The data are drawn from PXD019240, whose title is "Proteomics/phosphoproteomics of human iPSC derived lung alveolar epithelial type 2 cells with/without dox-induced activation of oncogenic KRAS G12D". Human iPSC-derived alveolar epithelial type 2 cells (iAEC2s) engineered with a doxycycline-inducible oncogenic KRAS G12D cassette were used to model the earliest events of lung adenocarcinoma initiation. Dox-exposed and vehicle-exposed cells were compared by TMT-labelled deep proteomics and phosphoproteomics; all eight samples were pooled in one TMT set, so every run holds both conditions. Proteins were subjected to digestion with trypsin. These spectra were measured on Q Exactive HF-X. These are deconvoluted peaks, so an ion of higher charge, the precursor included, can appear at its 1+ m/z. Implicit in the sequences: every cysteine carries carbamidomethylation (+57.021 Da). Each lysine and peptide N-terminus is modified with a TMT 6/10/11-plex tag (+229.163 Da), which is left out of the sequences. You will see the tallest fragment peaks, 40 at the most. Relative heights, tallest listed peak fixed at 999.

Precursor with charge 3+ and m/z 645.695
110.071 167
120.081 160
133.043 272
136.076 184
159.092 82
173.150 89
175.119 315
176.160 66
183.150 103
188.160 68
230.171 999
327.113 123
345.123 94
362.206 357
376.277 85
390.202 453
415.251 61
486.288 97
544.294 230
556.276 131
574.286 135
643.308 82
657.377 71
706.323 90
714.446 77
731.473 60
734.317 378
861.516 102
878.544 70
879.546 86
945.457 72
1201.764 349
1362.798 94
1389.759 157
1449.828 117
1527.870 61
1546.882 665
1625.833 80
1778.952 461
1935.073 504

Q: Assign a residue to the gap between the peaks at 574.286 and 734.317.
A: Taking the difference yields 160.031, in agreement with cysteine (C) with carbamidomethylation, residue mass 160.031.

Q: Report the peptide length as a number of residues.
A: Length: 12 residues.

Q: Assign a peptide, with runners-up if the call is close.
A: CPSCPLLFAQKR [99%]

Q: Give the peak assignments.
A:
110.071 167 none
120.081 160 Imm-F
133.043 272 Imm-C(cam)
136.076 184 none
159.092 82 none
173.150 89 none
175.119 315 y1
176.160 66 none
183.150 103 none
188.160 68 none
230.171 999 whole tag
327.113 123 internal PSC-H2O
345.123 94 internal PSC
362.206 357 a1
376.277 85 none
390.202 453 b1
415.251 61 none
486.288 97 none
544.294 230 none
556.276 131 b3-H2O
574.286 135 b3
643.308 82 none
657.377 71 none
706.323 90 a4
714.446 77 y4-NH3
731.473 60 y4
734.317 378 b4
861.516 102 y5-NH3
878.544 70 y5
879.546 86 none
945.457 72 none
1201.764 349 y8
1362.798 94 none
1389.759 157 none
1449.828 117 none
1527.870 61 y11-H2O
1546.882 665 none
1625.833 80 none
1778.952 461 none
1935.073 504 precursor

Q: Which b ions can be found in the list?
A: b1, b3 and b4.

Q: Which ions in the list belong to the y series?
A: y1, y4, y5 and y8.

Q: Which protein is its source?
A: Zinc finger protein 687 (ZNF687, Q8N1G0), residues 860 to 871.